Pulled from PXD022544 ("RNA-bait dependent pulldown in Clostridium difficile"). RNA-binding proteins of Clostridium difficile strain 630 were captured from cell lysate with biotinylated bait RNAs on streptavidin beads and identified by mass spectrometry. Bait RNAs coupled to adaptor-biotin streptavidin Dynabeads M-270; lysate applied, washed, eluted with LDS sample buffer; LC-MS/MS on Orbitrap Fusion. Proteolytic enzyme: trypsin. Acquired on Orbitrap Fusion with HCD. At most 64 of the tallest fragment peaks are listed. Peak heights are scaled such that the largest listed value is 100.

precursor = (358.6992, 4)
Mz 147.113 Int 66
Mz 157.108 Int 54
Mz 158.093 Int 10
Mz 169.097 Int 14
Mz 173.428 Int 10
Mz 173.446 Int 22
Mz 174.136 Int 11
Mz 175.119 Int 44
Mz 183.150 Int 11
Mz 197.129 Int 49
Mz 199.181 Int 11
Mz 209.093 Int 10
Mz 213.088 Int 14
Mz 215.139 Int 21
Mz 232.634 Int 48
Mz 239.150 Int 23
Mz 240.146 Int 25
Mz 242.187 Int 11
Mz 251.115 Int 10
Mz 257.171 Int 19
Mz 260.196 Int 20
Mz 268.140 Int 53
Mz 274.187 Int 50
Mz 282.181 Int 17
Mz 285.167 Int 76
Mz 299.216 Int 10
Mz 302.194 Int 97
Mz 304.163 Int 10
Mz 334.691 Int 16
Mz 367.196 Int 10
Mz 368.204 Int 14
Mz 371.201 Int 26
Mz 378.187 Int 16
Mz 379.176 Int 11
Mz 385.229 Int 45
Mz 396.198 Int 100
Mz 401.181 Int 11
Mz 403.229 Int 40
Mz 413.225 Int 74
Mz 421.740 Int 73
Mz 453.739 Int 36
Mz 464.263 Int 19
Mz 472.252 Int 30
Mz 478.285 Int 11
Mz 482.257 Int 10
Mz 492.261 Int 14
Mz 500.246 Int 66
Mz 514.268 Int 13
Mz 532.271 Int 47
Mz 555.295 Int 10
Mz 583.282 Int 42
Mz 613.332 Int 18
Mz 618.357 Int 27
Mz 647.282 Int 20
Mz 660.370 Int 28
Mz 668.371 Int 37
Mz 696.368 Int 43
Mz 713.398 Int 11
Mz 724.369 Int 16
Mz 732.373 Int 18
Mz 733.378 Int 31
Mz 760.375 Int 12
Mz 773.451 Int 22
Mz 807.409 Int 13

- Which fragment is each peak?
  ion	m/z
y1	147.113
y2-H2O	242.187
a2	257.171
y2	260.196
b2-NH3	268.140
b2	285.167
internal VRD	371.201
a3	385.229
b3-NH3	396.198
b3	413.225
y7-CH4SO++	421.740
y7++	453.739
internal VRDE	500.246
y6	807.409

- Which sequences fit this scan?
  RQQIVRDEM[Oxidation]LK [99%]

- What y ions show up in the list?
  y1, y2, y6 and y7.